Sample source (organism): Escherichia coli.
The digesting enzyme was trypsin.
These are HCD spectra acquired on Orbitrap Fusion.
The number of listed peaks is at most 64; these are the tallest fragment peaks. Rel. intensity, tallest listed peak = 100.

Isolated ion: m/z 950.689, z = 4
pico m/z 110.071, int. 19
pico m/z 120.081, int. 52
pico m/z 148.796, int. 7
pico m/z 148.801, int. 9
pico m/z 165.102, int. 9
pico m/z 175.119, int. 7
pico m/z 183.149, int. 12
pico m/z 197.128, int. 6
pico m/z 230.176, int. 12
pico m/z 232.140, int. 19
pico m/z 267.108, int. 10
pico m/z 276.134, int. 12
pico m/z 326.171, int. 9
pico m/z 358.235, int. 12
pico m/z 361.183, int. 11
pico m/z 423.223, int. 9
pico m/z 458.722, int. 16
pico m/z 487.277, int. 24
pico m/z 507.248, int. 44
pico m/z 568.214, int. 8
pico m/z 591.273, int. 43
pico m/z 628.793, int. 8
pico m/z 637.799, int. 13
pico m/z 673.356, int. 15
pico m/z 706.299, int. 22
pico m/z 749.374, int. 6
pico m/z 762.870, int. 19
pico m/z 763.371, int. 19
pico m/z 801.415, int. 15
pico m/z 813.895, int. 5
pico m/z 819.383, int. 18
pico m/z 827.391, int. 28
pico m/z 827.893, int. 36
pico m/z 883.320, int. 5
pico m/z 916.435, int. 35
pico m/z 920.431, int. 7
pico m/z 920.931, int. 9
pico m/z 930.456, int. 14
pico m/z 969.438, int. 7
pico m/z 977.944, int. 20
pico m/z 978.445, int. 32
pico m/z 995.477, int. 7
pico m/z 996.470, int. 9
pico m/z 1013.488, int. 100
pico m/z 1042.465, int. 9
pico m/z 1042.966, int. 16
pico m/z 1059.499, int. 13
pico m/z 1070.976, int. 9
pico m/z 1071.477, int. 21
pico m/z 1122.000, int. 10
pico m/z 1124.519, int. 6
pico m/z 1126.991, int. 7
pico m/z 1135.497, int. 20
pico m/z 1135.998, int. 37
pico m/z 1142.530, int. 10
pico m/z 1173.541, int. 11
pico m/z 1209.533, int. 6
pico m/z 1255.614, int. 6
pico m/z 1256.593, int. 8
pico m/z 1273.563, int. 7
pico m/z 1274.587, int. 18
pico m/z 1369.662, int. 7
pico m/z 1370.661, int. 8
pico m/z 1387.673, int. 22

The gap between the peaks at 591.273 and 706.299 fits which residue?
The residue mass of aspartate (D) is 115.027, which matches the gap of 115.026.

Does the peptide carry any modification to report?
Yes. Present: a TMT 6/10/11-plex tag on the N-terminus.

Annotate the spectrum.
1013.488 is y9, 120.081 is F immonium, 507.248 is y9 2+, 591.273 is y5, 1135.998 is b16 2+ isotope, 827.893 is b11 2+ isotope, 916.435 is y8, 978.445 is b13 2+ isotope, 827.391 is b11 2+, 487.277 is b2, 706.299 is y6, 1387.673 is b9, 1071.477 is b15 2+ isotope, 977.944 is b13 2+, 1135.497 is b16 2+, 110.071 is H immonium, 763.371 is b10 2+ isotope, 232.140 is y2, 762.870 is b10 2+, 1274.587 is b8, 819.383 is y7, 1042.966 is b14 2+ isotope, 458.722 is y8 2+, 801.415 is b4, 673.356 is b3, 930.456 is b5, 1059.499 is b6, 276.134 is int. FQ, 358.235 is b1, 361.183 is y3, 1173.541 is b7, 267.108 is int. HE, 1142.530 is y10, 920.931 is b12 2+ isotope, 326.171 is int. PLD, 996.470 is y9-NH3, 1042.465 is b14 2+, 1070.976 is b15 2+, 423.223 is int. PPLD, 1256.593 is b8-H2O, 568.214 is int. HEWD, 1370.661 is b9-NH3, 995.477 is y9-H2O, 175.119 is y1, 969.438 is b13-NH3 2+, 1126.991 is b16-NH3 2+, 920.431 is b12 2+, 1369.662 is b9-H2O, 1255.614 is y11, 1124.519 is y10-H2O

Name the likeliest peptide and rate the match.
- (tmt)-QEWQEENTLHEWDEGEFQLEPPLDTEEGR | 0.99